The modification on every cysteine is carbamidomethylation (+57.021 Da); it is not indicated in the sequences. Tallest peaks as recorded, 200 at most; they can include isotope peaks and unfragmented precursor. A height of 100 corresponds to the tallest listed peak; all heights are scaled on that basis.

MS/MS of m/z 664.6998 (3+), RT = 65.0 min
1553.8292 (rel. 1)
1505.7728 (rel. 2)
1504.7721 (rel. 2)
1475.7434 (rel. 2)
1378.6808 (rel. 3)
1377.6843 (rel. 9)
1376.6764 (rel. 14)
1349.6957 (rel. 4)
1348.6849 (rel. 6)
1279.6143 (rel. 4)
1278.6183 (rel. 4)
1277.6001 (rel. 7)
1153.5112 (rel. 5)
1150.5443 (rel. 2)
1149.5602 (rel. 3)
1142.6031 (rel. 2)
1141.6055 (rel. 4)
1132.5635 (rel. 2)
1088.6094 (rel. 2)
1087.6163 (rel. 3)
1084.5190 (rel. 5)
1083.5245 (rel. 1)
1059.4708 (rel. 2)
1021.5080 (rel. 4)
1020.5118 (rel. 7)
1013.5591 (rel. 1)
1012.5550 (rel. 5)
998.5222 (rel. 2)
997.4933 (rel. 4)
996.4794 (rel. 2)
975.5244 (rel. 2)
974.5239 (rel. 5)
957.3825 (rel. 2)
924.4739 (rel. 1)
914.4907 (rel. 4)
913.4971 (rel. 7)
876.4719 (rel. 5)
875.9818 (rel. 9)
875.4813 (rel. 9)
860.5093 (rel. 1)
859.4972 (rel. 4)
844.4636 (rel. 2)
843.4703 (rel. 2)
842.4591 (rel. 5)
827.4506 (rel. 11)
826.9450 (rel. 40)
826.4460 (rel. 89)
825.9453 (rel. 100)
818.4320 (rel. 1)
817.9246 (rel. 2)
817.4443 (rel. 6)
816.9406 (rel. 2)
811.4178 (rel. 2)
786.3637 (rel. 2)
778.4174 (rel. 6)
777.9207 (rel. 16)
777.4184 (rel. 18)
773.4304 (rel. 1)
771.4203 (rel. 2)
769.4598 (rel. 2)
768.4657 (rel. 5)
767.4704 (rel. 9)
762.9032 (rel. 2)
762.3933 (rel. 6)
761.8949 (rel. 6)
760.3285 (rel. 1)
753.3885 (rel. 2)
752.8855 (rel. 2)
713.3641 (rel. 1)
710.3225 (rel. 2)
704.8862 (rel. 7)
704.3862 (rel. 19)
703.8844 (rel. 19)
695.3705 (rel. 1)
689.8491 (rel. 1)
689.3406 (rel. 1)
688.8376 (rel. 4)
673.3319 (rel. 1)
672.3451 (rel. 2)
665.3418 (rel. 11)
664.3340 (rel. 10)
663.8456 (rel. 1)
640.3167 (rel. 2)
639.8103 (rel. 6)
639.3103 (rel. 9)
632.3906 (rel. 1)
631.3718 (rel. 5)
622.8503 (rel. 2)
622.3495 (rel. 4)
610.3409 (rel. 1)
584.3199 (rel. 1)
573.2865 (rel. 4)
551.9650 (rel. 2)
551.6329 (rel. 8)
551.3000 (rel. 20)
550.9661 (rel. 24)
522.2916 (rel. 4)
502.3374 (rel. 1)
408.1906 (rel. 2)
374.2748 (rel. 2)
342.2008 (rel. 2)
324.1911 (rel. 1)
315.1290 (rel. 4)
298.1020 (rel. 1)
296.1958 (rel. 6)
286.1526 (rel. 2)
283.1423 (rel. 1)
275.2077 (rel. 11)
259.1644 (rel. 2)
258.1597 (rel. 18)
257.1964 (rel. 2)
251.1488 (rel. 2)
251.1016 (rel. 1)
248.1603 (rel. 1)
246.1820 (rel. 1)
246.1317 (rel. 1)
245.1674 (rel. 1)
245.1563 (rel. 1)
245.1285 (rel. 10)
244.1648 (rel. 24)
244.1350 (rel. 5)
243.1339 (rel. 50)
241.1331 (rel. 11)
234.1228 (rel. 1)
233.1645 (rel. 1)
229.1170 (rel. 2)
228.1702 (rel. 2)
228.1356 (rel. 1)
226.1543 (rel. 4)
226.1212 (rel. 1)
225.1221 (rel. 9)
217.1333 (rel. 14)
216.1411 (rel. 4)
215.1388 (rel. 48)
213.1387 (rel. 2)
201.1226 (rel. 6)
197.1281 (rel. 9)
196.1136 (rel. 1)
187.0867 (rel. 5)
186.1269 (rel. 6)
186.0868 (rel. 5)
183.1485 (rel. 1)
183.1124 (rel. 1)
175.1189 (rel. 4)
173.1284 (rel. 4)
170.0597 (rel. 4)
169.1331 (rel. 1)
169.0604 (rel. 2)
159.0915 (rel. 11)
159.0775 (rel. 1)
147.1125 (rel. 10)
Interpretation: ELVPFYVERLDEQVKK (99%)
Modifications: none
Monoisotopic mass: 1991.0728 Da
Mass error: +2.4 ppm
Matched intensity: 62%
Bond coverage: 11 of 15
Species: Nasonia vitripennis
Precursor neutral mass: 1991.078 Da
Annotation:
* 147.1125 = y1
* 169.1331 = internal VP-CO
* 197.1281 = internal VP
* 201.1226 = internal VE-CO
* 215.1388 = a2
* 216.1411 = a2 isotope
* 217.1333 = internal PF-CO
* 225.1221 = b2-H2O
* 228.1356 = internal QV
* 228.1702 = internal VK
* 229.1170 = internal VE
* 243.1339 = b2
* 244.1350 = b2 isotope
* 245.1285 = internal PF
* 246.1317 = internal PF isotope
* 257.1964 = y2-H2O
* 275.2077 = y2
* 286.1526 = internal ER
* 324.1911 = b3-H2O
* 342.2008 = b3
* 374.2748 = y3
* 408.1906 = internal PFY
* 502.3374 = y4
* 550.9661 = y13³⁺
* 551.3000 = y13³⁺ isotope
* 551.6329 = y13³⁺ 2nd isotope
* 551.9650 = y13³⁺ 3rd isotope
* 622.3495 = y10²⁺
* 622.8503 = y10²⁺ isotope
* 631.3718 = y5
* 672.3451 = b11-H2O²⁺
* 695.3705 = y11-NH3²⁺
* 703.8844 = y11²⁺
* 704.3862 = y11²⁺ isotope
* 704.8862 = y11²⁺ 2nd isotope
* 777.4184 = y12²⁺
* 777.9207 = y12²⁺ isotope
* 778.4174 = y12²⁺ 2nd isotope
* 816.9406 = y13-H2O²⁺
* 825.9453 = y13²⁺
* 826.4460 = y13²⁺ isotope
* 826.9450 = y13²⁺ 2nd isotope
* 827.4506 = y13²⁺ 3rd isotope
* 842.4591 = y7-NH3
* 859.4972 = y7
* 875.4813 = y14²⁺
* 875.9818 = y14²⁺ isotope
* 1553.8292 = y12

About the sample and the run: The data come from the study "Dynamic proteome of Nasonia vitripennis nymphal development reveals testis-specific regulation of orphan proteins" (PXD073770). Sampled organism(s): Nasonia vitripennis. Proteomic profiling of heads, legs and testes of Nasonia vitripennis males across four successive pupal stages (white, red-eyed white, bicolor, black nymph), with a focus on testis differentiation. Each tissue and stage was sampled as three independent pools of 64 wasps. The enzyme used for digestion was trypsin. Acquired on Q Exactive HF.